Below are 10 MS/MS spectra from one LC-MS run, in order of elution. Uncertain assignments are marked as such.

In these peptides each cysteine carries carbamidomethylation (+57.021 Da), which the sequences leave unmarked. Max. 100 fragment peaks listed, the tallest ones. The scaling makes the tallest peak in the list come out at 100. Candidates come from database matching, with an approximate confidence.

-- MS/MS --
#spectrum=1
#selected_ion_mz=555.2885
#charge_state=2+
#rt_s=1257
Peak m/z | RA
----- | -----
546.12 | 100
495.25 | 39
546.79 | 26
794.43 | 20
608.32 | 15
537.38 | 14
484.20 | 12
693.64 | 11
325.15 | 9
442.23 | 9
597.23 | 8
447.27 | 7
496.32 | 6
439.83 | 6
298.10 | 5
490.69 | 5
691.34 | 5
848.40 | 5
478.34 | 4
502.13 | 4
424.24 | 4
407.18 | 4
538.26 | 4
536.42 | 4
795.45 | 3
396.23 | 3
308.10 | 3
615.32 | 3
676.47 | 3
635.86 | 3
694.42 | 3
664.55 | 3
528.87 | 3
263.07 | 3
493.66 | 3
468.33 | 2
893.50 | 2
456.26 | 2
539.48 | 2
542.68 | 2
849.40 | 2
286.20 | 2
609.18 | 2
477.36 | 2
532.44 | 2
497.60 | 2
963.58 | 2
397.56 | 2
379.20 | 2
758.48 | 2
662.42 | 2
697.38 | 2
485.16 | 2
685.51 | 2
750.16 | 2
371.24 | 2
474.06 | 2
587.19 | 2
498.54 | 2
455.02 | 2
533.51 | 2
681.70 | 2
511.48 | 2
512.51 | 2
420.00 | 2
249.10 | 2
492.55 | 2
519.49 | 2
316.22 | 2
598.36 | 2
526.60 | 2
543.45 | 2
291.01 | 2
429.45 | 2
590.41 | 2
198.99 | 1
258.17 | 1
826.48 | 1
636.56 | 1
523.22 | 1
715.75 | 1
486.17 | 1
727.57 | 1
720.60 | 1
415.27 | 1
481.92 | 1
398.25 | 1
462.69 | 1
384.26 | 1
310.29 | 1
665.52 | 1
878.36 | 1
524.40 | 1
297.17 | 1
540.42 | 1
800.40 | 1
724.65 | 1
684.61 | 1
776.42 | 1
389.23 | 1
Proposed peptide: ESVWLPNHK
Estimated confidence: almost certain
Molecular formula: C51H76N14O14
Bond coverage: 4 of 8
From protein: Pyruvate dehydrogenase E1 component subunit beta (pdhB, P21882)
Organism: Bacillus subtilis
Neutral mass: 1108.562 Da
Peptide ends: one end was not made by the enzyme
Marked peaks: 298.10 b3-H2O, 484.20 b4-H2O, 485.16 b4-H2O M+1, 495.25 y4, 496.32 y4 M+1, 502.13 b4, 546.12 precursor-H2O++, 597.23 b5-H2O, 598.36 b5-H2O M+1, 608.32 y5, 609.18 y5 M+1, 615.32 b5, 794.43 y6, 795.45 y6 M+1, 893.50 y7

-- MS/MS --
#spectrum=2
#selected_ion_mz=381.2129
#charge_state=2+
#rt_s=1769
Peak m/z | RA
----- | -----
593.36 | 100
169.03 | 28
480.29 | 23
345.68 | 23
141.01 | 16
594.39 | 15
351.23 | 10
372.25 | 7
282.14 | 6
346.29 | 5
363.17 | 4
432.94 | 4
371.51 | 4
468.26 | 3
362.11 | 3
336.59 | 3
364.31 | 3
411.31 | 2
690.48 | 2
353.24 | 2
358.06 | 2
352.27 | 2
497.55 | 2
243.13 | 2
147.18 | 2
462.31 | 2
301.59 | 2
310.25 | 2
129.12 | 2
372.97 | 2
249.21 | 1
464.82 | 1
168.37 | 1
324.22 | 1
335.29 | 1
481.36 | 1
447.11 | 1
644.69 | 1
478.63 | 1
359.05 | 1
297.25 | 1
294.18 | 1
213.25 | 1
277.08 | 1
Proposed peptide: no peptide assigned
Neutral mass: 760.411 Da

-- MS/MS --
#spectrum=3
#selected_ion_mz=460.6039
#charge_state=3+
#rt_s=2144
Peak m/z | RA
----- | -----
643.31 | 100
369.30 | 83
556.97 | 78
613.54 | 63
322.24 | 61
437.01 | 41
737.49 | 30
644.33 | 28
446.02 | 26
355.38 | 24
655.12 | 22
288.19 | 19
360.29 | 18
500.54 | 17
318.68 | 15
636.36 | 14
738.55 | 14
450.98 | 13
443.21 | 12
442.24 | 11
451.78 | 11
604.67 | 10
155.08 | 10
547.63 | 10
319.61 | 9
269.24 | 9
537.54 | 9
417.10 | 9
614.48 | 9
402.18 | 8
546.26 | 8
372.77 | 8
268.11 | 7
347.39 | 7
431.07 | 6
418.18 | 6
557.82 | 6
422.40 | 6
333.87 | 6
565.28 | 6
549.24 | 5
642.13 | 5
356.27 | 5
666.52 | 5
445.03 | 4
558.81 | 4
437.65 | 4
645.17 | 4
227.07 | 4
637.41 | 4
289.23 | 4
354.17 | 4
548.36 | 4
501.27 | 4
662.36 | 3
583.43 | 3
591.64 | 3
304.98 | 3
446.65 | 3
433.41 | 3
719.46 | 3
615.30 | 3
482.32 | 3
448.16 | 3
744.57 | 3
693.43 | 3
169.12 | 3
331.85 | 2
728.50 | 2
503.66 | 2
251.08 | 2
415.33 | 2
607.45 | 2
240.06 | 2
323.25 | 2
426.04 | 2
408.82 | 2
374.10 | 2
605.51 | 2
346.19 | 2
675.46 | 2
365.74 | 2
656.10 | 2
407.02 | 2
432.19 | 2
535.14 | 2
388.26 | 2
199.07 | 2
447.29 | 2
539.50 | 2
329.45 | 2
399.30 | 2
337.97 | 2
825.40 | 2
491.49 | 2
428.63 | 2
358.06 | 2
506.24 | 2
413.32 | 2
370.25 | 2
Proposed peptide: (+26)-AGLIRVTPEELR
Estimated confidence: more likely than not
Neutral mass: 1378.790 Da
Marked peaks: 155.08 b2, 268.11 b3, 269.24 b5++, 288.19 y2, 318.68 b6++, 322.24 y5++, 360.29 b7-H2O++, 369.30 b7++, 372.77 y6++, 417.10 y3, 500.54 y8++, 546.26 y4, 556.97 y9++, 613.54 y10++, 636.36 b6, 637.41 b6 M+1, 643.31 y5, 644.33 y5 M+1, 719.46 b7-H2O, 737.49 b7, 738.55 b7 M+1

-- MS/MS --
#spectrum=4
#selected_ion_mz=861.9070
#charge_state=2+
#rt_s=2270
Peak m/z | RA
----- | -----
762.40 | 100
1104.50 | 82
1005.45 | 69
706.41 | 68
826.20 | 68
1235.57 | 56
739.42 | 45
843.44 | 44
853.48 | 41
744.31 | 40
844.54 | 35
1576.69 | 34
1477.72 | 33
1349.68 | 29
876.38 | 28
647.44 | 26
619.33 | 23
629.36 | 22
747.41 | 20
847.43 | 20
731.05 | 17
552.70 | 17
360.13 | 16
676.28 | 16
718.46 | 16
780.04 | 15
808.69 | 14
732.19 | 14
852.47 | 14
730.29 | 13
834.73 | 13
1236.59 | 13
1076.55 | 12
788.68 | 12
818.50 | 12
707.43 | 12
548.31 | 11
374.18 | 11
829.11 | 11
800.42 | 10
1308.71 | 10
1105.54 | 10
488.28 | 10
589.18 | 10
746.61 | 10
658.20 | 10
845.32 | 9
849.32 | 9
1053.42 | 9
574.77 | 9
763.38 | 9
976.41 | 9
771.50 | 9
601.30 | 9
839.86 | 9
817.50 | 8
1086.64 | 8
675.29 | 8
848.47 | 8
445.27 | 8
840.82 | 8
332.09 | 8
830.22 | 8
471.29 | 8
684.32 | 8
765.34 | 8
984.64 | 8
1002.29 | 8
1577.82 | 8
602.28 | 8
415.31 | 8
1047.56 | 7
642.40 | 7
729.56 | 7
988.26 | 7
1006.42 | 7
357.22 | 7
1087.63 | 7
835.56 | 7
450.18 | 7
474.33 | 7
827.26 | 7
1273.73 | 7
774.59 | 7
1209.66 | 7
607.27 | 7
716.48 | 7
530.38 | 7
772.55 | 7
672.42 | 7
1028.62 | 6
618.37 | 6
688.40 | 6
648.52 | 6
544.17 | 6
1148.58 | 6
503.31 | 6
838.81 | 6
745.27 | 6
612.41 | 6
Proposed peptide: RQ(deam)ENFAEEVMNQVK
Estimated confidence: highly likely
Molecular formula: C72H115N21O26S
Bond coverage: 10 of 13
From protein: Elongation factor Ts (tsf, P80700)
Organism: Bacillus subtilis
Neutral mass: 1721.799 Da
Marked peaks: 357.22 y3-NH3, 374.18 y3, 471.29 y4-NH3, 488.28 y4, 601.30 y5-H2O, 619.33 y5, 675.29 b11++, 676.28 b5, 718.46 y6, 730.29 b6-NH3, 739.42 b12++, 747.41 b6, 847.43 y7, 848.47 y7 M+1, 876.38 b7, 976.41 y8, 1005.45 b8, 1006.42 b8 M+1, 1047.56 y9, 1076.55 a9, 1104.50 b9, 1105.54 b9 M+1, 1235.57 b10, 1236.59 b10 M+1, 1308.71 y11, 1349.68 b11, 1477.72 b12, 1576.69 b13, 1577.82 b13 M+1

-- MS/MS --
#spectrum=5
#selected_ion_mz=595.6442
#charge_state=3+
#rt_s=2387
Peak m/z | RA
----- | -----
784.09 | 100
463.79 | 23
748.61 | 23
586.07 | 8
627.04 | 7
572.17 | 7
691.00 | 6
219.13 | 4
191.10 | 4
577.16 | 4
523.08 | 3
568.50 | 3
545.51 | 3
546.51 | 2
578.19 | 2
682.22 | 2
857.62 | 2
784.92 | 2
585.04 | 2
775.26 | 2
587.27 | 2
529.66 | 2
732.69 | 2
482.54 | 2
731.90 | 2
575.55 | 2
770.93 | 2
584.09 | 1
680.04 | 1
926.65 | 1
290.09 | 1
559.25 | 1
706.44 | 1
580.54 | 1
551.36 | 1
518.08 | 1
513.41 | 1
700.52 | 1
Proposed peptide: AFADQYEQLKPSFIK
Estimated confidence: highly likely
Molecular formula: C84H125N19O24
Bond coverage: 6 of 14
From protein: Protein YukE (yukE, C0SP85)
Organism: Bacillus subtilis
Neutral mass: 1783.911 Da
Peptide ends: one end was not made by the enzyme
Marked peaks: 191.10 a2, 219.13 b2, 523.08 y13+++, 545.51 y9++, 572.17 y14+++, 627.04 y10++, 691.00 y11++, 748.61 y12++, 784.09 y13++, 857.62 y14++

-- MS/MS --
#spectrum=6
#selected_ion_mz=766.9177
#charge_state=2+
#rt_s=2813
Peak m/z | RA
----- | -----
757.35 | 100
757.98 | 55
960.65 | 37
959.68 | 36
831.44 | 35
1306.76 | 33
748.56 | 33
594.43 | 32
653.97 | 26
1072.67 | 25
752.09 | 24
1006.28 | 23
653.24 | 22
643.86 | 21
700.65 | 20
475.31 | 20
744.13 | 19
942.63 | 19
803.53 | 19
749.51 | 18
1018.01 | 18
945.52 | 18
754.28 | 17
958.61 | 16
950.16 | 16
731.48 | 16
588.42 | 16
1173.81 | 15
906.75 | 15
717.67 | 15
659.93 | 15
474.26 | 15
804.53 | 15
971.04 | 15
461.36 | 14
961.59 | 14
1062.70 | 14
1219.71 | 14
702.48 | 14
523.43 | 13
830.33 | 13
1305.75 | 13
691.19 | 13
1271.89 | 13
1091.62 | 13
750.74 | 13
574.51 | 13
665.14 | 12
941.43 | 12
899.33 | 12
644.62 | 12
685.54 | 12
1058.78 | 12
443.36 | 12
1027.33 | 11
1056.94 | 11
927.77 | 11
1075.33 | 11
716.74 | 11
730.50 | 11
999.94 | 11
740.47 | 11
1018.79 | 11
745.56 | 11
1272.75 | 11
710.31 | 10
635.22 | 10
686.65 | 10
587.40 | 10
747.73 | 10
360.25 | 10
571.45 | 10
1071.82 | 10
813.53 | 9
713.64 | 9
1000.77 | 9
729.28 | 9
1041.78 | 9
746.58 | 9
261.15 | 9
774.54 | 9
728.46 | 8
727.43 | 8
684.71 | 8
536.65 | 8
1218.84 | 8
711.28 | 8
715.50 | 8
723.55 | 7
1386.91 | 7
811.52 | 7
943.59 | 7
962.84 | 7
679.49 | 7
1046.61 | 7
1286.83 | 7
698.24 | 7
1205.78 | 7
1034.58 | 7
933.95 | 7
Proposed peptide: LISFLQNELN(deam)VNK
Estimated confidence: highly likely
Molecular formula: C69H113N17O22
Bond coverage: 10 of 12
From protein: Isocitrate dehydrogenase [NADP] (icd, P39126)
Organism: Bacillus subtilis
Neutral mass: 1531.821 Da
Marked peaks: 261.15 y2, 360.25 y3, 443.36 b4-H2O, 461.36 b4, 475.31 y4, 574.51 b5, 588.42 y5, 653.97 y11++, 702.48 b6, 757.98 precursor-H2O++, 831.44 y7, 945.52 b8, 959.68 y8, 1058.78 b9, 1072.67 y9, 1173.81 b10, 1219.71 y10, 1306.76 y11, 1386.91 b12

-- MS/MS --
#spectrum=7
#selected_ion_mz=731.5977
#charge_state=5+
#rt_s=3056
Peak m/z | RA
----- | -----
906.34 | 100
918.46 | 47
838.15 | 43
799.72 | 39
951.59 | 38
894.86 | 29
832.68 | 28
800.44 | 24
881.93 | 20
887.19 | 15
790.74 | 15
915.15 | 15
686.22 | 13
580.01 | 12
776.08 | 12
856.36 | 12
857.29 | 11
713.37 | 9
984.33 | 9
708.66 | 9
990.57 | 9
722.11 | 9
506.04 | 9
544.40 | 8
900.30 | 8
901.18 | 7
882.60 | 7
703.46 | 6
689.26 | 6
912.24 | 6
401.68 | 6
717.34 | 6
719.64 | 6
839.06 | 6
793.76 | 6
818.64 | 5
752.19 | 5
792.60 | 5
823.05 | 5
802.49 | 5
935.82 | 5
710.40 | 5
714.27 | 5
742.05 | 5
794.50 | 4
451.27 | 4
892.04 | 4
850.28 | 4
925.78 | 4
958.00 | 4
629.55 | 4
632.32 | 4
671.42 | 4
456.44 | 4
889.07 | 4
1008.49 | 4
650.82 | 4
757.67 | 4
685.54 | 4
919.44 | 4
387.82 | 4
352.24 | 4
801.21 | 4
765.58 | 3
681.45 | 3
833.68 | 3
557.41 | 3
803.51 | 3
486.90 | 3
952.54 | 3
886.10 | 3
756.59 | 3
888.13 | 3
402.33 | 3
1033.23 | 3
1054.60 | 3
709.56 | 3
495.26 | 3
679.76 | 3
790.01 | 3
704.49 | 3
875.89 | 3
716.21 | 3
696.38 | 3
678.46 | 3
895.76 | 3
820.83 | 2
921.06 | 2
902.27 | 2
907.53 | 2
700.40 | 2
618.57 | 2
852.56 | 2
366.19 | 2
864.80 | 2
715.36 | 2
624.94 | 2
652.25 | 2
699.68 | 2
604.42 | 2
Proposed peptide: DLHEHAVVADAVAAALRPFCRTLEVPEKPSLIK as its M+1 isotope
Estimated confidence: almost certain
Molecular formula: C163H266N46O47S
Bond coverage: 15 of 32
From protein: Isochorismate synthase DhbC (dhbC, P45744)
Organism: Bacillus subtilis
Neutral mass: 3652.952 Da (M+1 peak)
Marked peaks: 366.19 b3, 495.26 b4, 506.04 y9++, 544.40 b10++, 557.41 y5, 580.01 b11++, 632.32 b5, 685.54 y6, 703.46 b6, 704.49 b6 M+1, 776.08 y20+++, 799.72 y21+++, 802.49 b7, 803.51 b7 M+1, 832.68 y22+++, 856.36 y23+++, 881.93 b24+++, 894.86 y24+++, 915.15 b25+++, 918.46 y25+++, 951.59 y26+++, 990.57 b27+++

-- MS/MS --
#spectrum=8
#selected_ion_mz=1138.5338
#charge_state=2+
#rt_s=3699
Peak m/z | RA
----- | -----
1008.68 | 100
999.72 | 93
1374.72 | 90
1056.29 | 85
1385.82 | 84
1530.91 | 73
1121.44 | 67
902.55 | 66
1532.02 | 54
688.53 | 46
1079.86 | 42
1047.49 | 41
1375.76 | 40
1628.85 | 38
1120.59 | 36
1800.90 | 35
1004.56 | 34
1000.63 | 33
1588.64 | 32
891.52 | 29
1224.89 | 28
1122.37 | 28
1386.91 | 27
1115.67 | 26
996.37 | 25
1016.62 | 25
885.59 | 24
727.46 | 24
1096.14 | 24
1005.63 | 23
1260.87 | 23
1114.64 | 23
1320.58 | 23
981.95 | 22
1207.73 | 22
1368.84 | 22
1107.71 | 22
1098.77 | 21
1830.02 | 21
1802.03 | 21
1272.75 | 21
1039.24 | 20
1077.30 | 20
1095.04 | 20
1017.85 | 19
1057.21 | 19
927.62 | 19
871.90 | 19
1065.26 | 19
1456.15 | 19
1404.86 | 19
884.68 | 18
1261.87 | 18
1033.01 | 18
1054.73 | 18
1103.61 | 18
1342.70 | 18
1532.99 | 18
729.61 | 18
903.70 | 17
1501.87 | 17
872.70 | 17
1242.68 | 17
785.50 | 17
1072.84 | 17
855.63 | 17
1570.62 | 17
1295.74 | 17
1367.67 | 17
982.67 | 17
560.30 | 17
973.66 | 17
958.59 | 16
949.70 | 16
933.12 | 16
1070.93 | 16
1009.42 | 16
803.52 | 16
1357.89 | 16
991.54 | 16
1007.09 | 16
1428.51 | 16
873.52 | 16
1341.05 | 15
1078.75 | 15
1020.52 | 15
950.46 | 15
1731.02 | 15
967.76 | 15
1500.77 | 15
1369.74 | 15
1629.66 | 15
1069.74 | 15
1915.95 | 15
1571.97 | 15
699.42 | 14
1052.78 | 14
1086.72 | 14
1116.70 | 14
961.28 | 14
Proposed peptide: MSDLLQDVNQQLDQTANTLE
Estimated confidence: almost certain
Molecular formula: C93H154N26O38S
Bond coverage: 11 of 19
From protein: Protein YukE (yukE, C0SP85)
Organism: Bacillus subtilis
Neutral mass: 2275.053 Da
Peptide ends: one end was not made by the enzyme
Marked peaks: 560.30 b5, 688.53 b6, 785.50 b7-H2O, 803.52 b7, 891.52 y8, 902.55 b8, 903.70 b8 M+1, 1004.56 y9, 1005.63 y9 M+1, 1016.62 b9, 1114.64 y10-H2O, 1242.68 y11-H2O, 1272.75 b11, 1367.67 b12-H2O, 1374.72 y12, 1375.76 y12 M+1, 1385.82 b12, 1386.91 b12 M+1, 1500.77 b13, 1501.87 b13 M+1, 1588.64 y14, 1628.85 b14, 1629.66 b14 M+1, 1800.90 b16, 1802.03 b16 M+1, 1830.02 y16

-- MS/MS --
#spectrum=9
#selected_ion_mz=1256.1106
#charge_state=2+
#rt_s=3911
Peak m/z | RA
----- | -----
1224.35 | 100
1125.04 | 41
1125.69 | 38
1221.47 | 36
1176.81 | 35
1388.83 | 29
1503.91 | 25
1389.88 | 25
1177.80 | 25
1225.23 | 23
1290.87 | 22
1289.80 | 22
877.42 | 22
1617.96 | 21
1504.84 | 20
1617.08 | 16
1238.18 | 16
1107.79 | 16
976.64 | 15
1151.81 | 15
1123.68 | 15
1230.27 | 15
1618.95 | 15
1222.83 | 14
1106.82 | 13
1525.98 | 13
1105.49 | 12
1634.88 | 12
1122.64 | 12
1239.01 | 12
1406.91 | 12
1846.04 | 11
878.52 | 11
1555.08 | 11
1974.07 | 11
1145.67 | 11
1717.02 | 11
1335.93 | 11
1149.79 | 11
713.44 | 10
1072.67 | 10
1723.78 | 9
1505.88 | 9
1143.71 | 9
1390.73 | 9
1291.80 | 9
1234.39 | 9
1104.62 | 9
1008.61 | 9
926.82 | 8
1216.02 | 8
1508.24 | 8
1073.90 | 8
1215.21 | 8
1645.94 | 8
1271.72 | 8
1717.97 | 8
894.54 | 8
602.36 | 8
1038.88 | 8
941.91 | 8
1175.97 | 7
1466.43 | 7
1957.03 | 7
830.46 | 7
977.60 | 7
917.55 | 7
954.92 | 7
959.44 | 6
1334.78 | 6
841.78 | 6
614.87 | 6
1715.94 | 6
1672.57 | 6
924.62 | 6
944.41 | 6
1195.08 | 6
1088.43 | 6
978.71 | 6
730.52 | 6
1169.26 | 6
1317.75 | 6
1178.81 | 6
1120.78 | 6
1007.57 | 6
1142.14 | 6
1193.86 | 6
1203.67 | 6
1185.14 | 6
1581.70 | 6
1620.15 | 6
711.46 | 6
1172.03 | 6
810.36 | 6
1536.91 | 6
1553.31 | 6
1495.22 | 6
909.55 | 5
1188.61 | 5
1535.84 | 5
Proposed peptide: M(ox)DFKQEVLDVLAEVCQDDIVK as its M+1 isotope
Estimated confidence: about even
Could also be: M(ox)DFKQ(deam)EVLDVLAEVCQDDIVK, less likely
Deamidation and a 13C precursor both add about 1 Da.
Neutral mass: 2510.207 Da (M+1 peak)
Marked peaks (top candidate): 877.42 y7 or b7-NH3, 894.54 b7, 976.64 y8, 977.60 y8 M+1, 1007.57 b8, 1104.62 b9-H2O, 1105.49 y9 or b9-NH3, 1122.64 b9, 1125.04 y19++, 1176.81 y10, 1177.80 y10 M+1, 1203.67 b10-H2O, 1221.47 b10, 1271.72 y11-H2O, 1289.80 y11, 1290.87 y11 M+1, 1317.75 b11-NH3, 1334.78 b11, 1388.83 y12, 1389.88 y12 M+1, 1503.91 y13, 1504.84 y13 M+1, 1617.08 y14, 1715.94 y15

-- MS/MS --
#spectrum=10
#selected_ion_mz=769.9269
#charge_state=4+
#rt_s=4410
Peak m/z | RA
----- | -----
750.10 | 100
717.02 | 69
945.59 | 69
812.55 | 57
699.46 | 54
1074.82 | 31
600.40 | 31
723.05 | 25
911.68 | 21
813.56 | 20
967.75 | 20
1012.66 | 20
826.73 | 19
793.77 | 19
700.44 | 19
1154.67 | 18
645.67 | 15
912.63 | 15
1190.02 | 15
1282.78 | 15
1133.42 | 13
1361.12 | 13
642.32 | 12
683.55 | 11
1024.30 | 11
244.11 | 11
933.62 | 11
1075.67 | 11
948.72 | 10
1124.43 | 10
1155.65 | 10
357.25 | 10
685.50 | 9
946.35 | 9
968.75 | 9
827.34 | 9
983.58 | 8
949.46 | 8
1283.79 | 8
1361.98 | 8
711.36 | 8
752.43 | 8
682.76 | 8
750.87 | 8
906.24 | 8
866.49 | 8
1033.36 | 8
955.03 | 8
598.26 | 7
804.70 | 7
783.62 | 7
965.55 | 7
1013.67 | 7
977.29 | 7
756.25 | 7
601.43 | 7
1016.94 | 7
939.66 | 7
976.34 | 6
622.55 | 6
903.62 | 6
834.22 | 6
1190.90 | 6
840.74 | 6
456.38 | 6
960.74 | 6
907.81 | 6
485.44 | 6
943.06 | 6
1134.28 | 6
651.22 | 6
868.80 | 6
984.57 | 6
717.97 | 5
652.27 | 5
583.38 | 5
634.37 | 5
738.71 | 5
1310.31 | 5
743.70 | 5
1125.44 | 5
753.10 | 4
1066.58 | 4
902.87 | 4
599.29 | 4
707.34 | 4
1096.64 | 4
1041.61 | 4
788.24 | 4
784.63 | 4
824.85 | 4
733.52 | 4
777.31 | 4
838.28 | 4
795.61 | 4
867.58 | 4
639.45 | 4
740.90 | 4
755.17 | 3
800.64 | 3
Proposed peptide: SQQDLIDQLLKPEVQESLTVLVDQLPK
Estimated confidence: almost certain
Molecular formula: C136H230N34O46
Bond coverage: 12 of 26
From protein: Uncharacterized protein YjlC (yjlC, O34633)
Organism: Bacillus subtilis
Neutral mass: 3075.678 Da
Peptide ends: one end was not made by the enzyme
Marked peaks: 244.11 y2, 357.25 y3, 456.38 y8++, 485.44 y4, 583.38 y5-NH3, 600.40 y5, 601.43 y5 M+1, 685.50 b6, 699.46 y6, 700.44 y6 M+1, 812.55 y7, 813.56 y7 M+1, 911.68 y8, 912.63 y8 M+1, 967.75 b17-H2O++, 1012.66 y9, 1013.67 y9 M+1, 1024.30 b18-H2O++, 1041.61 b9, 1074.82 b19-H2O++ or y19++, 1133.42 b20++, 1154.67 b10, 1155.65 b10 M+1, 1190.02 b21++, 1282.78 b11, 1283.79 b11 M+1, 1361.12 b24++

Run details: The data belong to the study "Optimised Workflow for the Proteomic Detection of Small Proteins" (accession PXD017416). In terms of species, the sample is from Bacillus subtilis subsp. subtilis str. 168. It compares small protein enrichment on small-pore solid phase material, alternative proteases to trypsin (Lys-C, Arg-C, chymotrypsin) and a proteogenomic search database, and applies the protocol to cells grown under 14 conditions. The sample: strain: 168 trp+; material: cells (intracellular proteins); extract: Lys-C digest; method: LTQ Orbitrap Elite, CID. Enzymatic digestion was performed using trypsin. Which fragmentation method? CID. The fragment scans are low resolution (about ±0.5 m/z).